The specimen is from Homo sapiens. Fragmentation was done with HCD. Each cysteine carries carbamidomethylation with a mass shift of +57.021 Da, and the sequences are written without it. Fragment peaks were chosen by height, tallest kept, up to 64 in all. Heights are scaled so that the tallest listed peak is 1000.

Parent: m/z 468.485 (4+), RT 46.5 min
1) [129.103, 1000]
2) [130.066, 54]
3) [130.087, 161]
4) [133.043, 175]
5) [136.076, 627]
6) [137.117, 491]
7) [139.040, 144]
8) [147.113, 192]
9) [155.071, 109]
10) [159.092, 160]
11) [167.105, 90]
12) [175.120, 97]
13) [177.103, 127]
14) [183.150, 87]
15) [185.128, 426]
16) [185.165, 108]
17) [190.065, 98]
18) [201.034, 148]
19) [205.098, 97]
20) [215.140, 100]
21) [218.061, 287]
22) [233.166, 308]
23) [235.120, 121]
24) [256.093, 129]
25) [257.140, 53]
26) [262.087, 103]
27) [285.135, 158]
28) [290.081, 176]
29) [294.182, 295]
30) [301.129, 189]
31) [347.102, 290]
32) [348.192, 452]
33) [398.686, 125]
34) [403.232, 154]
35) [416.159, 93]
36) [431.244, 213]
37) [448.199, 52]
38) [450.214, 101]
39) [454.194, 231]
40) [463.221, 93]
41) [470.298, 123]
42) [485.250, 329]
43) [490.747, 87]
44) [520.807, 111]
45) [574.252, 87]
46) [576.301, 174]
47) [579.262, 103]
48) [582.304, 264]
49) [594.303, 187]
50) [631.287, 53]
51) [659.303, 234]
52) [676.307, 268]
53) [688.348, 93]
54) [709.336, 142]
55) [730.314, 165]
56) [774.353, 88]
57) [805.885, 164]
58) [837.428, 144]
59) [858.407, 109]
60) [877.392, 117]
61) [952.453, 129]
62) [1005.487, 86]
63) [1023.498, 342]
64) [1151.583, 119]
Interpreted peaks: 147.113: y1 +K | 294.182: y2 +F | 431.244: y3 +H | 594.303: y4 +Y | 709.336: y5 +D | 837.428: y6 +K | 952.453: y7 +D | 1023.498: y8 +A | 1151.583: y9 +K | 576.301: y9(2+) | 805.885: y13(2+) | 129.103: y1-H2O | 130.087: y1-NH3 | 1005.487: y8-H2O | 688.348: y11-H2O(2+) | 233.166: a2 | 347.102: internal GCE | 416.159: internal DYH | 448.199: internal YHF | 133.043: immonium C(cam) | 136.076: immonium Y
Top candidate: LFGCELKADKDYHFK
ID confidence: near certain
Elemental formula: C86H127N21O24S
Taxon: Homo sapiens
Measured neutral mass: 1869.911 Da
Order not fixed by the main ion series: L1-F2, G3-L6